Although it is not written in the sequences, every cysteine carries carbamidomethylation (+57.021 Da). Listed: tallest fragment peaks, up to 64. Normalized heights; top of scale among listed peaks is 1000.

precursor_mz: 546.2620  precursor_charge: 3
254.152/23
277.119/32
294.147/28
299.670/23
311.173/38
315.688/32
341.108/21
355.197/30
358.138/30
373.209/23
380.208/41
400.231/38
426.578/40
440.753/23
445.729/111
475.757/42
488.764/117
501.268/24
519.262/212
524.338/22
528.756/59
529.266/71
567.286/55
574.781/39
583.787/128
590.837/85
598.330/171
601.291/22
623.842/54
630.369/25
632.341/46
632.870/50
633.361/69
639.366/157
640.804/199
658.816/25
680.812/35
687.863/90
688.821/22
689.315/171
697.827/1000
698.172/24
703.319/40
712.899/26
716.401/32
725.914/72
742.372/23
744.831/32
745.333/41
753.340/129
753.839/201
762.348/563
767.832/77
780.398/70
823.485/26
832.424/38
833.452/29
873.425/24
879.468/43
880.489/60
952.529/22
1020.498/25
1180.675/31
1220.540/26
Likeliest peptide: LENNEFMEALRDR (confidence 0.99)
Elemental formula: C68H109N21O24S; Calculated monoisotopic mass: 1635.7675 Da; Mass error: -2.0 ppm; Bond coverage: 8 of 12; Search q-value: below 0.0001; Protein: PrkA protein (prkA, Q1D060); Protein positions: 351-363; Organism: Myxococcus xanthus; Measured neutral mass: 1635.764 Da; Order not shown by the fragments: A9-R13
Ions assigned: y5 at 630.369 | y5++ at 315.688 | y6++ at 380.208 | y7++ at 445.729 | y8++ at 519.262 | y9++ at 583.787 | y10++ at 640.804 | y11++ at 697.827 | y12++ at 762.348 | y7-NH3 at 873.425 | y8-NH3 at 1020.498 | y9-H2O++ at 574.781 | y11-H2O++ at 688.821 | y11-NH3++ at 689.315 | y12-H2O++ at 753.340 | y12-NH3++ at 753.839 | int EF at 277.119 | int ENN at 358.138

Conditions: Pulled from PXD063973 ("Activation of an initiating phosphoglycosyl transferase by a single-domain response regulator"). Derived from Myxococcus xanthus DK 1622. The sample: strain: DK1622 background; material: cells. enzyme=trypsin. Instrument and fragmentation method: Orbitrap Exploris 480, HCD.